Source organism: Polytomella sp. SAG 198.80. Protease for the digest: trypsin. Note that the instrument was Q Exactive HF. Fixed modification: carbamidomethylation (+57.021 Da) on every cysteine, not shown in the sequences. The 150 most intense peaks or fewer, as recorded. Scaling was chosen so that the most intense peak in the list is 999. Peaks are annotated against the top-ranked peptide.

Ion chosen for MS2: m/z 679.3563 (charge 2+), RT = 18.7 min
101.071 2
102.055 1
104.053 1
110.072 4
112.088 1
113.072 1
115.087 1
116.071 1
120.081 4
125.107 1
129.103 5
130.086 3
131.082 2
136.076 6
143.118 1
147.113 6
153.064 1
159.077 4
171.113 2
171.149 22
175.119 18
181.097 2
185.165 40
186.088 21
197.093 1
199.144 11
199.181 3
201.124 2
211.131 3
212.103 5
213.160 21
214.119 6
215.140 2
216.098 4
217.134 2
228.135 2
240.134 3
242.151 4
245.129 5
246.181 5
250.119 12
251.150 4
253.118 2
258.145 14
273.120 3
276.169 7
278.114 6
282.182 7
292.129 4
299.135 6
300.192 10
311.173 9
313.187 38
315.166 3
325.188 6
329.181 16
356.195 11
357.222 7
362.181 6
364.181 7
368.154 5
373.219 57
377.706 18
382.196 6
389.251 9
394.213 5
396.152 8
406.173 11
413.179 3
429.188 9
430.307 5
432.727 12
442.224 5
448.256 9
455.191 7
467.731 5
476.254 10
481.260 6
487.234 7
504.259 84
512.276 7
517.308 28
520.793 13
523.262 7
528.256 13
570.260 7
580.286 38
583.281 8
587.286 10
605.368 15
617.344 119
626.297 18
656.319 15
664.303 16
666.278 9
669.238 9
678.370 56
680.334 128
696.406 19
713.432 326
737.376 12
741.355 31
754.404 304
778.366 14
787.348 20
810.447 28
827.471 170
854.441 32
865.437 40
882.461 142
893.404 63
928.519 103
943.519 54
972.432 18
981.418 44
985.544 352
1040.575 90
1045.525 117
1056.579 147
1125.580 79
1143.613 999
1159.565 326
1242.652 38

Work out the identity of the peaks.
175.119 -> y1+ +R; 276.169 -> y2+ +T; 373.219 -> y3+ +P; 504.259 -> y4+ +M; 617.344 -> y5+ +L; 754.404 -> y6+ +H; 377.706 -> y6++; 882.461 -> y7+ +Q; 1045.525 -> y8+ +Y; 523.262 -> y8++; 1159.565 -> y9+ +N; 580.286 -> y9++; 199.144 -> b2+ +VV; 313.187 -> b3+ +N; 476.254 -> b4+ +Y; 356.195 -> y3-NH3+; 487.234 -> y4-NH3+; 737.376 -> y6-NH3+; 865.437 -> y7-NH3+; 432.727 -> y7-H2O++; 587.286 -> b5-NH3+; 362.181 -> b6-H2O++; 171.149 -> a2+; 448.256 -> a4+; 406.173 -> int(NYQ); 429.188 -> int(YQH); 101.071 -> imm Q; 104.053 -> imm M; 110.072 -> imm H; 112.088 -> imm R-NH3; 136.076 -> imm Y

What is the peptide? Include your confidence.
#1 VVNYQHLMPTR 0.99
Probably mixed in: IVSAGTNPVQLTR (2+), giving 213.160 -> b2+; 300.192 -> b3+; 389.251 -> y3+; 517.308 -> y4+; 713.432 -> y6+; 827.471 -> y7+; 928.519 -> y8+; 985.544 -> y9+; 1056.579 -> y10+; 1143.613 -> y11+